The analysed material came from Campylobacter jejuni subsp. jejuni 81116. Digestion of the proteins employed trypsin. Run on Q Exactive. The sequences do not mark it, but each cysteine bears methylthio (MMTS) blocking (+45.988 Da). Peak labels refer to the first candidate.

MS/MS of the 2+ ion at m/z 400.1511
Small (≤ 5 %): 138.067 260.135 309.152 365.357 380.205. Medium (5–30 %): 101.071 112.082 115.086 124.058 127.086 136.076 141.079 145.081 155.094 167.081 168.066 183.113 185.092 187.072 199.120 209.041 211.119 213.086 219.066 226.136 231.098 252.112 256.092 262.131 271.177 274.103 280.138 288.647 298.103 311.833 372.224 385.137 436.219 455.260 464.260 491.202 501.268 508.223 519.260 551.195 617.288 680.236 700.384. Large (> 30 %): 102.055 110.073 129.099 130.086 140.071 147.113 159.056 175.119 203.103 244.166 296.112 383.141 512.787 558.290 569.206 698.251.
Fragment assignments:
147.113 y1 +K
296.112 y2 +C
383.141 y3 +S
569.206 y5 +GE
698.251 y6 +E
231.098 b2 +TE
130.086 y1-NH3
551.195 y5-H2O
680.236 y6-H2O
213.086 b2-H2O
203.103 a2
256.092 GES-H2O internal
274.103 GES internal
102.055 imm E
Rank 1: TEGESCK
P(correct): 99%
Modified residues: only the fixed ones | Elemental formula: C29H50N8O14S2 | Error: -1.4 ppm | Bonds covered: 5 of 6 | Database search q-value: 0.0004 | Organism: Bos taurus | Residues whose order the peaks leave open: G3-E4